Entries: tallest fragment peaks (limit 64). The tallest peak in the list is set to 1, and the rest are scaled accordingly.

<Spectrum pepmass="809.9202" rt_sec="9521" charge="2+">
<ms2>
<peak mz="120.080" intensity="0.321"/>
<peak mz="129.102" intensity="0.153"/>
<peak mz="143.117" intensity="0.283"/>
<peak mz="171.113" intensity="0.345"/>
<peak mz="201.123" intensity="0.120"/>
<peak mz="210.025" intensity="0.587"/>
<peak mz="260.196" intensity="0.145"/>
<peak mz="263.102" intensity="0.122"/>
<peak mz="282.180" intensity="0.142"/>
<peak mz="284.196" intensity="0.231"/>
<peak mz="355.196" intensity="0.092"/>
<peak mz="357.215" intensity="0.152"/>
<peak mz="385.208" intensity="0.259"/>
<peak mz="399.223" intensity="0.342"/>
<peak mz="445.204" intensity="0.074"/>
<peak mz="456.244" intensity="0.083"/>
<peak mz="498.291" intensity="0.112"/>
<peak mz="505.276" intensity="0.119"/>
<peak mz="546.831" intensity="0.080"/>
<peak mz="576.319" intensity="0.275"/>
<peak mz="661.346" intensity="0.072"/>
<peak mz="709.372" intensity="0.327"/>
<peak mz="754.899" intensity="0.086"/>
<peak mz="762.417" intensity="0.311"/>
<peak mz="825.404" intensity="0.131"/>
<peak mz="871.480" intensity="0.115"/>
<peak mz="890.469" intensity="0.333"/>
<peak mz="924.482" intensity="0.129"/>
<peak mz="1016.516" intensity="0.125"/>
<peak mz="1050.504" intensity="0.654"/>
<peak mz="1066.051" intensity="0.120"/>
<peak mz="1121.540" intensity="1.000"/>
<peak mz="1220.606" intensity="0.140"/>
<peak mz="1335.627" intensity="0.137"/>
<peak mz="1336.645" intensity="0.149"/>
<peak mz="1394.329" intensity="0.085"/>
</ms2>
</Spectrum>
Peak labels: y10+ 1121.540 | y9+ 1050.504 | b2+ 171.113 | b4+ 399.223 | y8+ 890.469 | y7+ 762.417 | a2+ 143.117 | y5+ 576.319 | b3+ 284.196 | y1-H2O+ 129.102 | y2+ 260.196 | y11+ 1220.606 | y12+ 1335.627 | y4+ 505.276 | b5+ 498.291
Top candidate: GLLDVAC(+57.02)QSVANMIK
Match probability: 0.99
Next best: n/a
Modified residues: carbamidomethylation on C7; Elemental formula: C68H119N19O22S2; Calculated mass: 1617.8218 Da; Mass error: +2.5 ppm; Intensity explained: 58%; Cleavages seen: 10 of 14; Species: Caenorhabditis elegans; Order not shown by the fragments: G1-L2, S9-V10, N12-M13, I14-K15

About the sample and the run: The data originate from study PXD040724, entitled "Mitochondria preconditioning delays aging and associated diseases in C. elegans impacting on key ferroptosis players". Biological source: Caenorhabditis elegans. Sample details: material: whole worms; extract: tryptic digest of worm lysate. The protease here was trypsin. MS/MS acquired on Q Exactive.